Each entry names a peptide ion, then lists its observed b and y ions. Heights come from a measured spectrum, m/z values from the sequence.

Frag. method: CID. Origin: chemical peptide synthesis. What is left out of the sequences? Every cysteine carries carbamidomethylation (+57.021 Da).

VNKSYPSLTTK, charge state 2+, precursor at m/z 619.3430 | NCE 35
214.119   5 <b2>
248.160   4 <y2>
342.214   11 <b3>
345.184   1 <b6++>
349.208   7 <y3>
388.701   1 <b7++>
429.246   14 <b4>
445.243   1 <b8++>
462.292   2 <y4>
495.766   5 <b9++>
512.787   80 <y9++>
546.290   3 <b10++>
549.324   6 <y5>
569.809   49 <y10++>
592.309   24 <b5>
646.377   63 <y6>
776.394   2 <b7>
809.440   48 <y7>
889.478   4 <b8>
896.472   100 <y8>
990.525   5 <b9>
1024.567   15 <y9>
1091.573   5 <b10>

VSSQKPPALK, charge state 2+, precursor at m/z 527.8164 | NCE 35
187.108   8 <b2>
260.197   7 <y2>
265.650   2 <b5++>
327.221   3 <y6++>
331.234   4 <y3>
391.250   5 <y7++>
398.222   6 <b8++>
402.198   11 <b4>
428.287   8 <y4>
434.766   100 <y8++>
454.764   2 <b9++>
478.282   86 <y9++>
627.346   2 <b6>
653.434   30 <y6>
724.399   1 <b7>
781.493   11 <y7>
795.436   12 <b8>
868.525   20 <y8>
908.520   27 <b9>
955.557   3 <y9>

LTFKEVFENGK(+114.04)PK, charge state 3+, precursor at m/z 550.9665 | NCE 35
215.139   15 <b2>
244.166   22 <y2>
272.166   2 <y4++>
329.188   8 <y5++>
359.710   2 <b6++>
393.709   7 <y6++>
433.245   11 <b7++>
467.243   16 <y7++>
486.303   10 <y3>
490.302   3 <b4>
497.766   18 <b8++>
516.777   4 <y8++>
543.325   23 <y4>
581.299   1 <y9++>
583.298   3 <b10++>
619.345   3 <b5>
645.346   6 <y10++>
657.368   37 <y5>
704.367   38 <b11++>
718.413   100 <b6>
752.893   4 <b12++>
769.404   45 <y12++>
786.410   9 <y6>
865.482   15 <b7>
933.479   2 <y7>
994.524   8 <b8>

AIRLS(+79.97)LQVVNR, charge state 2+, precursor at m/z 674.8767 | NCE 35
289.162   25 <y2>
308.182   3 <y5++>
311.160   1 <b5++>
341.230   63 <b3>
367.702   6 <b6++>
388.230   48 <y3>
431.731   15 <b7++>
448.223   11 <y7++>
454.314   36 <b4>
487.299   57 <y4>
504.766   22 <y8++>
530.799   16 <b9++>
582.816   14 <y9++>
587.821   20 <b10++>
615.357   62 <y5>
621.312   29 <b5>
639.358   28 <y10++>
728.441   100 <y6>
862.455   34 <b7>
895.440   32 <y7>
961.523   36 <b8>
1008.524   7 <y8>
1060.591   29 <b9>
1174.634   27 <b10>

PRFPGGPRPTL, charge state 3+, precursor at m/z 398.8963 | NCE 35
132.102   8 <y1>
233.150   3 <y2>
254.161   6 <b2>
278.156   9 <b5++>
292.182   27 <y5++>
306.666   24 <b6++>
320.692   7 <y6++>
330.202   4 <y3>
349.203   4 <y7++>
355.193   21 <b7++>
433.243   12 <b8++>
471.264   4 <y9++>
481.770   3 <b9++>
486.303   3 <y4>
532.293   100 <b10++>
549.314   4 <y10++>
555.304   6 <b5>
583.356   15 <y5>
612.325   8 <b6>
640.378   5 <y6>
697.399   4 <y7>

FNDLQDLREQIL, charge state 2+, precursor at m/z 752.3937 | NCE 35
245.186   3 <y2>
262.119   9 <b2>
377.146   37 <b3>
490.230   17 <b4>
507.783   3 <y8++>
564.325   3 <y9++>
566.275   1 <b9++>
618.288   34 <b5>
621.838   4 <y10++>
658.388   66 <y5>
678.859   3 <y11++>
686.846   3 <b11++>
733.315   12 <b6>
771.472   35 <y6>
846.399   17 <b7>
886.499   100 <y7>
1014.558   90 <y8>
1127.642   21 <y9>
1242.669   31 <y10>

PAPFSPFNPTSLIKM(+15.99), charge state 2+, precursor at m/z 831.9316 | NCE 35
294.148   8 <y2>
407.232   2 <y3>
413.218   1 <b4>
500.250   5 <b5>
520.316   1 <y4>
582.310   1 <y10++>
597.303   1 <b6>
607.348   3 <y5>
625.826   1 <y11++>
699.360   2 <y12++>
708.396   1 <y6>
744.372   3 <b7>
747.887   100 <y13++>
749.409   6 <b14++>
783.405   9 <y14++>
805.449   10 <y7>
858.414   5 <b8>
919.492   5 <y8>
1056.515   1 <b10>
1066.560   1 <y9>
1143.547   1 <b11>
1163.613   20 <y10>
1250.645   7 <y11>
1256.631   2 <b12>
1369.715   9 <b13>
1494.766   2 <y13>
1497.810   2 <b14>

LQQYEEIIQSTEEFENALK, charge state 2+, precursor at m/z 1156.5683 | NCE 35
331.234   1 <y3>
370.208   2 <b3>
445.277   11 <y4>
533.272   12 <b4>
574.320   17 <y5>
648.309   7 <y11++>
662.314   9 <b5>
704.851   2 <y12++>
721.388   25 <y6>
761.393   1 <y13++>
791.357   14 <b6>
850.430   23 <y7>
890.436   5 <y15++>
904.441   51 <b7>
971.968   5 <y16++>
979.473   26 <y8>
1017.525   56 <b8>
1035.997   9 <y17++>
1080.521   36 <y9>
1100.026   5 <y18++>
1145.584   18 <b9>
1167.553   67 <y10>
1232.616   10 <b10>
1295.611   100 <y11>
1333.663   3 <b11>
1408.695   84 <y12>
1462.706   7 <b12>
1521.780   22 <y13>
1591.749   13 <b13>
1650.822   16 <y14>
1738.817   5 <b14>
1779.865   9 <y15>
1867.860   4 <b15>
1942.928   5 <y16>
1981.903   3 <b16>